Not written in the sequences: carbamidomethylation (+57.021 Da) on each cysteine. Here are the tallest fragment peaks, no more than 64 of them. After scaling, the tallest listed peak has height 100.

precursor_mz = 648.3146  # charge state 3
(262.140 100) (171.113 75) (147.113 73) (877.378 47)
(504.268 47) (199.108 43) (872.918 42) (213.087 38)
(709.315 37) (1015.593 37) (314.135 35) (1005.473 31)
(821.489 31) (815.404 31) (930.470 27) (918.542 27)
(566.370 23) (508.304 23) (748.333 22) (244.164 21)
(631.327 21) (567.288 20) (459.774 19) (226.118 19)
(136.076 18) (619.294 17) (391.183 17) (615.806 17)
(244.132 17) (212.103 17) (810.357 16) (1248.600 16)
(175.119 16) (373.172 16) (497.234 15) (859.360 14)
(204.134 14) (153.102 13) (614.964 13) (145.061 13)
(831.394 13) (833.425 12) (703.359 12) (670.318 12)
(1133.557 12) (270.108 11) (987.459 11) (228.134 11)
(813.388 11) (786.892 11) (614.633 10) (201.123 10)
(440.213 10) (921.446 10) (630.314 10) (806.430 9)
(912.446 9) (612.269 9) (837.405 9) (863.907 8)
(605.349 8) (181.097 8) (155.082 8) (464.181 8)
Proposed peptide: TPN[Deamidated]GPNIDKKEEDLEDK [confident, 99%]
Calculated mass: 1941.9167 Da; Precursor mass error: +2.7 ppm; Cleavages seen: 14 of 16; Source protein: Heat shock protein 105 kDa (HSPH1, Q92598); Location: 815-831; Taxon: Homo sapiens; Observed mass: 1941.922 Da; Residues whose order the peaks leave open: P5-I7
Ions assigned: y(2) 262.140; a(2) 171.113; y(1) 147.113; y(7) 877.378; y(4) 504.268; b(2) 199.108; y(15)(2+) 872.918; int PN[Deamidated] 213.087; b(3) 314.135; y(8) 1005.473; y(14)(2+) 815.404; y(6) 748.333; y(9)(2+) 567.288; y(5) 619.294; y(3) 391.183; y(2)-18 244.132; int PN 212.103; b(8) 810.357; y(10) 1248.600; y(3)-18 373.172; y(7)-18 859.360; y(16)(3+) iso1 614.964; y(9) 1133.557; int PN[Deamidated]G 270.108; y(8)-18 987.459; int NI 228.134; y(13)(2+) 786.892; y(16)(3+) 614.633; int PNID 440.213; y(16)(2+) 921.446; y(16)-18(2+) 912.446; y(15)-18(2+) 863.907; b(2)-18 181.097; int GP 155.082

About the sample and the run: The sample was prepared from Homo sapiens. Experimental condition: material: cell line; strain: JHOS4. Digestion: trypsin. The spectra were recorded with HCD fragmentation.